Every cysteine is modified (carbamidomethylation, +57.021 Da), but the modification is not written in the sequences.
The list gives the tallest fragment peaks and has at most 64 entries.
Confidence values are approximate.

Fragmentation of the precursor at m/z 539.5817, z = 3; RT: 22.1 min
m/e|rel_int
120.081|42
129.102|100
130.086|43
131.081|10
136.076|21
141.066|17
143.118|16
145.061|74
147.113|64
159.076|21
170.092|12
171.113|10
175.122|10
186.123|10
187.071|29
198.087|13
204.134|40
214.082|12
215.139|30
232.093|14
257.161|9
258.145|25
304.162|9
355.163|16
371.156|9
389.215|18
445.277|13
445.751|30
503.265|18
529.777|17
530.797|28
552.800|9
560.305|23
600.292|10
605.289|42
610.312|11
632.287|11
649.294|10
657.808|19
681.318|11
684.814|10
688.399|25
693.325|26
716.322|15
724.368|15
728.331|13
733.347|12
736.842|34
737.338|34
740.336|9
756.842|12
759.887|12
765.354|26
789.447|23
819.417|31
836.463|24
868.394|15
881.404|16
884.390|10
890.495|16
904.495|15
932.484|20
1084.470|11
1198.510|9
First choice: SGSADRYFQSENQK [near certain]
Precursor mass error: +0.4 ppm
Backbone bonds with an ion: 9 of 13
From protein: Inosine-5'-monophosphate dehydrogenase (guaB, H9UAF1)
Location: 414-427
Taxon: Fervidobacterium pennivorans
Neutral mass: 1615.723 Da
Peak identities: 129.102 is y1-H2O+; 145.061 is b2+; 147.113 is y1+; 130.086 is y1-NH3+; 605.289 is y5+; 120.081 is immonium F; 737.338 is y12++ isotope; 736.842 is y12++; 187.071 is int(AD); 765.354 is y13++; 693.325 is y11++; 258.145 is y2-NH3+; 136.076 is immonium Y; 159.076 is int(SA); 657.808 is y10++; 389.215 is y3+; 141.066 is int(SA-H2O); 716.322 is y6-NH3+; 232.093 is b3+; 728.331 is y12-NH3++; 733.347 is y6+; 214.082 is b3-H2O+; 756.842 is y13-NH3++; 131.081 is int(SA-CO); 600.292 is y9++; 649.294 is y10-NH3++; 684.814 is y11-NH3++; 884.390 is b8+; 257.161 is y2-H2O+

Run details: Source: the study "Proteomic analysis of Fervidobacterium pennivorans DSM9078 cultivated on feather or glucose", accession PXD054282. Species sampled: Fervidobacterium pennivorans DSM 9078. Experimental condition: strain: DSM 9078; genome: CP003260. The proteins had been digested by trypsin. Acquired on Orbitrap Exploris 480.